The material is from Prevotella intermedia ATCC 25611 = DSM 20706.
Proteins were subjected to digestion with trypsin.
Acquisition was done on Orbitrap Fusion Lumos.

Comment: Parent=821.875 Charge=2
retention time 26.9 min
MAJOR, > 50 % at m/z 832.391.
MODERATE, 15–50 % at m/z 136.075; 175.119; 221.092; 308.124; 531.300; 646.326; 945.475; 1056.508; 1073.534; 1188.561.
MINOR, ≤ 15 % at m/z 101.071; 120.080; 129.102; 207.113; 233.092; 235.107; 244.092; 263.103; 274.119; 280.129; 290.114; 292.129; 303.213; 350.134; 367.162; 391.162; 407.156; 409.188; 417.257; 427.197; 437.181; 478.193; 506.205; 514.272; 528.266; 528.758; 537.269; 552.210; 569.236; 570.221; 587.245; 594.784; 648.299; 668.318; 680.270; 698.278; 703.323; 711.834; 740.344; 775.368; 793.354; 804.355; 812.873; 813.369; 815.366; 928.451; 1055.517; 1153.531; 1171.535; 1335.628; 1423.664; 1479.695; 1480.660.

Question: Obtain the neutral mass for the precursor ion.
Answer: It comes to 1641.735 Da, via (m/z − 1.00728) × 2.

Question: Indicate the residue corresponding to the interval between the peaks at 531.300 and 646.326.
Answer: For a gap of 115.026, the match is aspartate (D), with residue mass 115.027.

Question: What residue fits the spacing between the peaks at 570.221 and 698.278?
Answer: The step is 128.057; glutamine (Q) has residue mass 128.059 and matches it.

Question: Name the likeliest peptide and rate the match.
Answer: YGSFDQLGEDNNKR
Match confidence: 99%

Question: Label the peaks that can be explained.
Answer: [(832.391, "y7"), (945.475, "y8"), (1188.561, "y10"), (1073.534, "y9"), (531.300, "y4"), (221.092, "b2"), (308.124, "b3"), (646.326, "y5"), (175.119, "y1"), (1056.508, "y9-NH3"), (136.075, "immonium Y"), (528.758, "y9-NH3^2+"), (120.080, "immonium F"), (775.368, "y6"), (711.834, "y12^2+"), (815.366, "y7-NH3"), (207.113, "int(SF-CO)"), (290.114, "b3-H2O"), (570.221, "b5"), (813.369, "precursor-NH3^2+"), (407.156, "int(GSFD)"), (244.092, "int(DQ)"), (350.134, "int(SFD)"), (391.162, "int(FDQ)"), (668.318, "y11^2+"), (740.344, "y13^2+"), (235.107, "int(SF)"), (928.451, "y8-NH3"), (1335.628, "y11"), (1055.517, "y9-H2O"), (303.213, "y2"), (594.784, "y10^2+"), (1171.535, "y10-NH3"), (552.210, "b5-H2O"), (263.103, "int(FD)"), (812.873, "precursor-H2O^2+"), (680.270, "b6-H2O"), (698.278, "b6"), (478.193, "int(SFDQ)"), (437.181, "b4-H2O"), (537.269, "y9^2+"), (703.323, "y12-NH3^2+"), (514.272, "y4-NH3"), (1479.695, "y13"), (280.129, "a3"), (793.354, "b7-H2O"), (528.266, "y9-H2O^2+"), (274.119, "int(GSF-H2O)"), (292.129, "int(GSF)"), (417.257, "y3"), (101.071, "immonium Q")]

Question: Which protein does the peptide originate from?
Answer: Peptidase M13 (CTM53_01135, A0AAJ3RQY7), residues 64 to 77 (other genes whose proteins hold it: 9).

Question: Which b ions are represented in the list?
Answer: b2, b3, b5 and b6.

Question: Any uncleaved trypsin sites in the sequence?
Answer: 1 left uncut: after K13.

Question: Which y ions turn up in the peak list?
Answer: y1, y2, y3, y4, y5, y6, y7, y8, y9, y10, y11, y12 and y13.